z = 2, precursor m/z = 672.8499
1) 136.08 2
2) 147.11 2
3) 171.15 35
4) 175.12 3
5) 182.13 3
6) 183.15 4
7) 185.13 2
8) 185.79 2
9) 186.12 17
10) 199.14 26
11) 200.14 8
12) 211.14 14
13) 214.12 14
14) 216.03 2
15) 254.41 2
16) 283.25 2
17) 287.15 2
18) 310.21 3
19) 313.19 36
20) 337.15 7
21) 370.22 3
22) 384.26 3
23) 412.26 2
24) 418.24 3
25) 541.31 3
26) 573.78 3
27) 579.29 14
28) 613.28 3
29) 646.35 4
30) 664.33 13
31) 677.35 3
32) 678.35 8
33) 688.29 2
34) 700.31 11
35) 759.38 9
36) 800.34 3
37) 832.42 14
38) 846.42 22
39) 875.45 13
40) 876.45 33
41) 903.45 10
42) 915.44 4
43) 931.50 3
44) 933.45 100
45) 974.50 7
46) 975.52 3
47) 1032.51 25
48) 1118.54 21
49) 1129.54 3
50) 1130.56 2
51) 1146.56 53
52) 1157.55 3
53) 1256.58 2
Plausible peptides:
#1 VVNVSSSMGHLSK (confidence 99%)
Mods: none
Molecular formula: C56H97N17O19S
Share of listed intensity explained: 62%
Source protein: carbonyl reductase (NADPH) (LOC113497936, A0A7E5VYY2)
Precursor neutral mass: 1343.685 Da
Order not fixed by the main ion series: S7-M8, G9-S12
Explained peaks:
1) 136.08 2 (none)
2) 147.11 2 (y1)
3) 171.15 35 (a2)
4) 175.12 3 (none)
5) 182.13 3 (none)
6) 183.15 4 (none)
7) 185.13 2 (none)
8) 185.79 2 (none)
9) 186.12 17 (VN-CO internal)
10) 199.14 26 (b2)
11) 200.14 8 (none)
12) 211.14 14 (none)
13) 214.12 14 (VN internal)
14) 216.03 2 (none)
15) 254.41 2 (none)
16) 283.25 2 (none)
17) 287.15 2 (none)
18) 310.21 3 (none)
19) 313.19 36 (b3)
20) 337.15 7 (none)
21) 370.22 3 (none)
22) 384.26 3 (a4)
23) 412.26 2 (b4)
24) 418.24 3 (none)
25) 541.31 3 (y5)
26) 573.78 3 (y11++)
27) 579.29 14 (none)
28) 613.28 3 (none)
29) 646.35 4 (none)
30) 664.33 13 (prec-NH3++)
31) 677.35 3 (none)
32) 678.35 8 (none)
33) 688.29 2 (none)
34) 700.31 11 (none)
35) 759.38 9 (y7)
36) 800.34 3 (none)
37) 832.42 14 (none)
38) 846.42 22 (y8)
39) 875.45 13 (none)
40) 876.45 33 (none)
41) 903.45 10 (none)
42) 915.44 4 (y9-H2O)
43) 931.50 3 (none)
44) 933.45 100 (y9)
45) 974.50 7 (none)
46) 975.52 3 (none)
47) 1032.51 25 (y10)
48) 1118.54 21 (none)
49) 1129.54 3 (y11-NH3)
50) 1130.56 2 (none)
51) 1146.56 53 (y11)
52) 1157.55 3 (none)
53) 1256.58 2 (none)

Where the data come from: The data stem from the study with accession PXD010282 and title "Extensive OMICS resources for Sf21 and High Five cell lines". Species listed for the study: Spodoptera frugiperda and Trichoplusia ni. Experimental condition: strain: High Five; material: cells; extract: tryptic peptides, high pH reversed-phase prefractionated; method: MaxQuant Andromeda peak list, HCD FTMS. Enzyme used for proteolysis: trypsin. The peak lists were processed by MaxQuant, which moves fragments of known charge to their 1+ m/z.